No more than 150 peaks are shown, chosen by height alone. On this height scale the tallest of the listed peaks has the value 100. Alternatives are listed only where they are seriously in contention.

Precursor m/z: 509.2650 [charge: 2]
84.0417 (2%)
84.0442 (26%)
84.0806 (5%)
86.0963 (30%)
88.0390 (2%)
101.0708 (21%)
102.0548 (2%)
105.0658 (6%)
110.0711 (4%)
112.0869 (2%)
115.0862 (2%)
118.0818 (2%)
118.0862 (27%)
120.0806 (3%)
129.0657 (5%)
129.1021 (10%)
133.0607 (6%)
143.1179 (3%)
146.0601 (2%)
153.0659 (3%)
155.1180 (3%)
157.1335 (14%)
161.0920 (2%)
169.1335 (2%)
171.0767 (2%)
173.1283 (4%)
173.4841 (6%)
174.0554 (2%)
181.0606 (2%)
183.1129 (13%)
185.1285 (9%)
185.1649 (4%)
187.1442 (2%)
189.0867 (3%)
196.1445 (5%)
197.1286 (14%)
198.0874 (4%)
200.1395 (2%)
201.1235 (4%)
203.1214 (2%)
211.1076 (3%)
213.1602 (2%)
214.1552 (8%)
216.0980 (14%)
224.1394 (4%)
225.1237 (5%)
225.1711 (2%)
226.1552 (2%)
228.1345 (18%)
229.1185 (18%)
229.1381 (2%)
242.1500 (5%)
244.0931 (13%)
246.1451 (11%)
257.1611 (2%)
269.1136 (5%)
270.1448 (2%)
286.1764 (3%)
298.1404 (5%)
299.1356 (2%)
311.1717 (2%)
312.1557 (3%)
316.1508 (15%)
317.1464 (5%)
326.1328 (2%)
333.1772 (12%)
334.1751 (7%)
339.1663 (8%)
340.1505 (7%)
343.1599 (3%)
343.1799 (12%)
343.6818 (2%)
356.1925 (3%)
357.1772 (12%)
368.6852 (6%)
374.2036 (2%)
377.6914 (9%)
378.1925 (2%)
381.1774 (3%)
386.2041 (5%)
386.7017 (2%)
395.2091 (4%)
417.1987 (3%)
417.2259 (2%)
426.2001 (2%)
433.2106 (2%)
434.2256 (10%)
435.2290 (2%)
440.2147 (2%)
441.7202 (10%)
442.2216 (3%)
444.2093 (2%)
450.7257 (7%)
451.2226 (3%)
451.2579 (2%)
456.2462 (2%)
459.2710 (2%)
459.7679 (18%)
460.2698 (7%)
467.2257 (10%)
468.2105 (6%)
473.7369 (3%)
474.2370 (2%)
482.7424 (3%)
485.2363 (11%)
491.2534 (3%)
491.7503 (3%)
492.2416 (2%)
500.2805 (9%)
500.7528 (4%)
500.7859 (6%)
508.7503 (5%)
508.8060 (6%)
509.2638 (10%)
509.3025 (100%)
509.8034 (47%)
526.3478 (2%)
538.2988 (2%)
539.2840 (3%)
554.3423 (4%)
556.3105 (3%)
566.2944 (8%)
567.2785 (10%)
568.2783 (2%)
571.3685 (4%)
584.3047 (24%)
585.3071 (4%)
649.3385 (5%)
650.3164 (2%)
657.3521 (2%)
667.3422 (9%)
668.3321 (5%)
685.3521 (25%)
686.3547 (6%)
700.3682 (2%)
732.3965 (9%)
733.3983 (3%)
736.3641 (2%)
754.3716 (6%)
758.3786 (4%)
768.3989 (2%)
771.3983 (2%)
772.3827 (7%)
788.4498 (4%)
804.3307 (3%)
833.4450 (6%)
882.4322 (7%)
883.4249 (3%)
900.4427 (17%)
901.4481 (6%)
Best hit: QLDQVTSQV
Confidence in the match: 0.99
Not ruled out: none close
Molecular formula: C42H72N12O17; Calculated mass: 1016.5138 Da; Precursor mass error: +1.6 ppm; Explained intensity: 49%; Bond coverage: 7 of 8; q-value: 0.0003; Taxon: Homo sapiens; Neutral mass: 1016.515 Da; Order not fixed by the main ion series: Q1-L2
Annotated peaks: 84.04: immonium Q-NH3; 86.10: immonium L/I; 88.04: immonium D; 101.07: a1; 118.09: y1; 161.09: int TS-CO; 171.08: int TS-H2O; 173.13: int VT-CO; 183.11: int VT-H2O; 189.09: int TS; 198.09: int SQ-H2O; 201.12: int VT; 214.16: a2; 216.10: int SQ; 224.14: b2-H2O; 225.12: b2-NH3; 228.13: y2-H2O; 229.12: y2-NH3; 229.14: y2-H2O isotope; 242.15: b2; 244.09: int DQ; 246.15: y2; 299.14: int TSQ-H2O; 316.15: y3-NH3; 317.15: int TSQ; 333.18: y3; 339.17: b3-H2O; 340.15: b3-NH3; 343.16: int DQV; 357.18: b3; 417.20: y4-NH3; 434.23: y4; 435.23: y4 isotope; 444.21: int DQVT; 456.25: int LDQV; 467.23: b4-H2O; 468.21: b4-NH3; 485.24: b4; 500.75: prec-NH3 2+; 509.26: prec 2+; 556.31: a5; 566.29: b5-H2O; 567.28: b5-NH3; 568.28: b5-NH3 isotope; 584.30: b5; 585.31: b5 isotope; 667.34: b6-H2O; 668.33: b6-NH3; 685.35: b6; 686.35: b6 isotope; 754.37: b7-H2O; 772.38: b7; 882.43: b8-H2O; 883.42: b8-NH3; 900.44: b8; 901.45: b8 isotope

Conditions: The sample was prepared from Homo sapiens. Recorded for this sample: run type: fraction series; strain: SK-N-MC expressing HLA-A*02:01; material: cells; health: Ewing sarcoma; treatment: interferon gamma; dose: 100 IU/mL; time: 24 h; extract: HLA class I peptides (bb7.2 immunoprecipitation); fraction: 2. Prep note: protease digestion skipped. Recorded with HCD fragmentation (instrument: Orbitrap Fusion).